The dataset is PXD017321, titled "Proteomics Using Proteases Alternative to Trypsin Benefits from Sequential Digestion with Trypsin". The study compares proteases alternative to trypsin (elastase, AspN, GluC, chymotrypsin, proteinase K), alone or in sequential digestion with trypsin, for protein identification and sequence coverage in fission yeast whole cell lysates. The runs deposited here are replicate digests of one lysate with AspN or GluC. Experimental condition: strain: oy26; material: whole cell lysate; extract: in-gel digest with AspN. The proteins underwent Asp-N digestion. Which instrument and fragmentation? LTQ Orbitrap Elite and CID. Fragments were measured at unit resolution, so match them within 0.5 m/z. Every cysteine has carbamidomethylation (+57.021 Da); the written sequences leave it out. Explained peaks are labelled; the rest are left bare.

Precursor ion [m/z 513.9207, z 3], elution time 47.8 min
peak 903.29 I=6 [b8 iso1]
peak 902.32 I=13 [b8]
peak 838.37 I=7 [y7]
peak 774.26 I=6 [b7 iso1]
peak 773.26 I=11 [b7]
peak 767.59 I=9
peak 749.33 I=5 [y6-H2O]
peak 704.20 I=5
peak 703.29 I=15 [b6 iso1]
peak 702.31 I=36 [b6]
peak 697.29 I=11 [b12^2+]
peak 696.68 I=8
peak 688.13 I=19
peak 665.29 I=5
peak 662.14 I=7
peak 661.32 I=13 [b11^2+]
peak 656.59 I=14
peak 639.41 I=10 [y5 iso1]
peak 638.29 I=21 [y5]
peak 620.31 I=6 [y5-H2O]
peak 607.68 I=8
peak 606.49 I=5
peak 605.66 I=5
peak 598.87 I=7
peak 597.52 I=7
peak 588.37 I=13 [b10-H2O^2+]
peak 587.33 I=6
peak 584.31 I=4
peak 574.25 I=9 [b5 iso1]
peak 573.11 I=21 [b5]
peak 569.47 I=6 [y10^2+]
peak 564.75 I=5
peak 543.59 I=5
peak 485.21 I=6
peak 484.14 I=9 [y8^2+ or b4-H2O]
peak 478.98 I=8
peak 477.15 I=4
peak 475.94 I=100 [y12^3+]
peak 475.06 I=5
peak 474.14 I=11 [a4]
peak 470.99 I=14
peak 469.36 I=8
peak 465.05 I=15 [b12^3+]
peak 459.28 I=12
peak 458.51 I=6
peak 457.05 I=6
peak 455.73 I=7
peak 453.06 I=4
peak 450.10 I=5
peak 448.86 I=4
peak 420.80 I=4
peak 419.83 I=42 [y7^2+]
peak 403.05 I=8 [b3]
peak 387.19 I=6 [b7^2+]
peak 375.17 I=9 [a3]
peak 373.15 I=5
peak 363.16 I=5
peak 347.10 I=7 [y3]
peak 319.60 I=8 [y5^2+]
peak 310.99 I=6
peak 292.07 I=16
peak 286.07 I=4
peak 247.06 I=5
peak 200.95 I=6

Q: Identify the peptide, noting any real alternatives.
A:
1. DRMVAEAEKYKAE: 99%

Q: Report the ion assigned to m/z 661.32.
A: The peak at m/z 661.32 is assigned to b11^2+, which represents the first 11 residues (DRMVAEAEKYK), charge 2+.

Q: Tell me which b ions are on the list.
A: b3, b5, b6, b7, b8, b11 and b12.

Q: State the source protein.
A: Probable heat shock protein ssa2 (ssa2, O59855), residues 514 to 526.